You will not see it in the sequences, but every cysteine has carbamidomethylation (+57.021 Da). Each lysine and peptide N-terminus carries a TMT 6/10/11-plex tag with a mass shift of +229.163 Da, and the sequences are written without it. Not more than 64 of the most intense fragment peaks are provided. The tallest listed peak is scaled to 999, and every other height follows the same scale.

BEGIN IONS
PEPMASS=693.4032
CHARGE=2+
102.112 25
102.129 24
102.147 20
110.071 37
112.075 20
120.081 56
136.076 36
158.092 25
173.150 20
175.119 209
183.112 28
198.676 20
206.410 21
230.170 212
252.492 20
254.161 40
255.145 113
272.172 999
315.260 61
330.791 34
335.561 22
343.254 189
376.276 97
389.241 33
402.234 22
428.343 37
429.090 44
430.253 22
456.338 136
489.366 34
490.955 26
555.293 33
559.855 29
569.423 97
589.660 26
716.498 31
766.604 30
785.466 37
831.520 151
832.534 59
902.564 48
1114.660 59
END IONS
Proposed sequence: LLLFDAPDPR
Confidence in the match: confident
Precursor error: +0.1 ppm
Bonds covered: 8 of 9
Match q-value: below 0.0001
Source protein: non-specific serine/threonine protein kinase (Cdc42bpg, D3Z837)
Observed mass: 1384.792 Da
Matched peaks:
ion	m/z
y1	175.119
y2	272.172
y5	555.293
b1	343.254
b2	456.338
b3	569.423
b4	716.498
b5	831.520
b6	902.564
y1-NH3	158.092
y2-H2O	254.161
y2-NH3	255.145
a1	315.260
a2	428.343
immonium F	120.081
cleaved tag	230.170

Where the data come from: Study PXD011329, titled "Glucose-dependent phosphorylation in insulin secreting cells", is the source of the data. Material from Rattus norvegicus was analysed. The sample: strain: INS-1E; material: cell lysate; medium: Krebs-Ringer bicarbonate HEPES buffer; multiplexed conditions: high glucose 16.7 mM and low glucose 2.5 mM at 5, 30 and 60 min. Protease used: trypsin. The mass spectrometer used for acquisition was LTQ Orbitrap Elite.